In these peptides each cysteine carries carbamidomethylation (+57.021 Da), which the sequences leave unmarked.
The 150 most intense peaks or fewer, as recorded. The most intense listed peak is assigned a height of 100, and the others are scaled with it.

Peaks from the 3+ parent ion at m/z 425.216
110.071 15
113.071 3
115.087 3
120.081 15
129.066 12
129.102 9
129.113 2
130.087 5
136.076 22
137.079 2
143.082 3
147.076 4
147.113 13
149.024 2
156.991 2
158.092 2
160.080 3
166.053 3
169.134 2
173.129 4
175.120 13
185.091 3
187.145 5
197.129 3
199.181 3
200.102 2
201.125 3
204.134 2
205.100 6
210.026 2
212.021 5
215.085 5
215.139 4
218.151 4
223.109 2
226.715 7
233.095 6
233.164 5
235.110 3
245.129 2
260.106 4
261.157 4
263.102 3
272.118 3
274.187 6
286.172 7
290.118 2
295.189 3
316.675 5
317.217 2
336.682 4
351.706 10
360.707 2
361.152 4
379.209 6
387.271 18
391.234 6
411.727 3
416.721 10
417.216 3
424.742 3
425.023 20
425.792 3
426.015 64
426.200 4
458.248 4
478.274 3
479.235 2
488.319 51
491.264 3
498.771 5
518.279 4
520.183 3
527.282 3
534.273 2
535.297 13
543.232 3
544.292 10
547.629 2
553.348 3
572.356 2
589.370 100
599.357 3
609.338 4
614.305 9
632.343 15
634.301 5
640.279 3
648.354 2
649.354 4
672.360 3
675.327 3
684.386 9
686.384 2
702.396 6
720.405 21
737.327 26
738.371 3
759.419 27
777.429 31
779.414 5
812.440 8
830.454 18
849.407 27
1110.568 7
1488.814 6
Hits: {"YGGHQVPGSPFK": "98%"}
Mods: none; Formula: C59H84N16O16; Monoisotopic mass: 1272.6251 Da; Matched intensity: 17%; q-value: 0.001; Protein: Filamin-A (FLNA, P21333); Protein positions: 1428-1439; Taxon: Homo sapiens; Neutral mass: 1272.626 Da; Cleavage: one end was not made by the enzyme; Residues the ladder does not order: H4-Q5, P10-F11
Marked peaks:
- imm H, 110.071
- imm F, 120.081
- y1-H2O, 129.102
- y1-NH3, 130.087
- imm Y, 136.076
- imm Y iso1, 137.079
- y1, 147.113
- b3-H2O, 260.106
- b5²⁺, 272.118
- y6²⁺, 316.675
- y3, 391.234
- y4, 478.274
- y9²⁺, 498.771
- y10-H2O²⁺, 518.279
- y10²⁺, 527.282
- y5, 535.297
- b5, 543.232
- y6, 632.343
- y11, 1110.568

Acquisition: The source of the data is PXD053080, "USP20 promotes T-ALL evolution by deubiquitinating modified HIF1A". This one is from Homo sapiens. The protease used was trypsin. The data come from Orbitrap Exploris 480. Fragments with a clear isotope pattern were recalculated as singly charged ions.